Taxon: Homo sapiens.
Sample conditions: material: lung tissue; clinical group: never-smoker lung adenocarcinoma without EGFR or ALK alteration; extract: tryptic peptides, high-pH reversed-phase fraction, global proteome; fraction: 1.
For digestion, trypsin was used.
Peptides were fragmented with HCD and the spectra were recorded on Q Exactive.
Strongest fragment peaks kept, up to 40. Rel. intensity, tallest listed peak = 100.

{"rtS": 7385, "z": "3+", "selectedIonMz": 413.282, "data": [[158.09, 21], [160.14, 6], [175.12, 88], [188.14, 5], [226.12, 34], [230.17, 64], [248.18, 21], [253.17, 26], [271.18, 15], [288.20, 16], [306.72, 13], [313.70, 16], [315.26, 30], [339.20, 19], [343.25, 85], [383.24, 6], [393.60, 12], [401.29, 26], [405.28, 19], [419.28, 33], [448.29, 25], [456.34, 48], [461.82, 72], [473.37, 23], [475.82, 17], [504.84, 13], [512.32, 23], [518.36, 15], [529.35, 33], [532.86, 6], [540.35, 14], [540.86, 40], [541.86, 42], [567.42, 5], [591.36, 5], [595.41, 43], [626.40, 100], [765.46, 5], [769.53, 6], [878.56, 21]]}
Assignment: (tmt)-LLRPQILR
ID confidence: high, 99%
Modified residues: a TMT 6/10/11-plex tag on the N-terminus
Formula: C54[13C]4H105N16[15N]O12
Monoisotopic mass: 1236.8233 Da
Intensity explained: 70%
Bond coverage: 7 of 7
Ion assignments:
- 175.12: y1
- 288.20: y2
- 401.29: y3
- 529.35: y4
- 626.40: y5
- 313.70: y5^2+
- 448.29: y7^2+
- 343.25: b1
- 456.34: b2
- 306.72: b3^2+
- 419.28: b5^2+
- 475.82: b6^2+
- 158.09: y1-NH3
- 271.18: y2-NH3
- 512.32: y4-NH3
- 383.24: y6-NH3^2+
- 878.56: y7-NH3
- 595.41: b3-NH3
- 315.26: a1
- 226.12: int(PQ)
- 339.20: int(PQI)
- 230.17: tag ion